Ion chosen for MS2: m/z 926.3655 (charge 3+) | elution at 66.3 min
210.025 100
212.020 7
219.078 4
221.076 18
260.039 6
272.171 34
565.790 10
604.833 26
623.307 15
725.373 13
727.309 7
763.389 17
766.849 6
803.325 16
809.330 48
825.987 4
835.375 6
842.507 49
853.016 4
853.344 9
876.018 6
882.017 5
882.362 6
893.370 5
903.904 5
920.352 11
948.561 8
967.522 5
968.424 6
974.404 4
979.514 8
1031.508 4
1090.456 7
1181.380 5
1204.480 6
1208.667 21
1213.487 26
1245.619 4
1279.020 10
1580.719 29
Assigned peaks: y2 (221.076), b10 (1031.508), b11^2+ (565.790), b12 (1245.619), b12^2+ (623.307), b15^2+ (766.849), b16^2+ (835.375), b17^2+ (903.904), b18^2+ (968.424), b20^2+ (1090.456), b22^2+ (1213.487), b23^2+ (1279.020), b22-H2O^2+ (1204.480), precursor-H2O^3+ (920.352)
Candidate peptides:
- GTGDSLRESKVN(+0.98)GDDHHEEDMDMSD (confidence 0.90)
Modifications: deamidation on N12
Chemical formula: C107H165N33O50S2
Theoretical neutral mass: 2776.0824 Da
Intensity explained: 23%
From protein: Serine/arginine-rich splicing factor 11 (SRSF11, Q05519)
Residues: 460-484
Species: Homo sapiens
Precursor neutral mass: 2776.075 Da

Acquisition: Species listed for the study: Homo sapiens and Mus musculus. Peptides were generated by digestion with trypsin. Instrument = Q Exactive.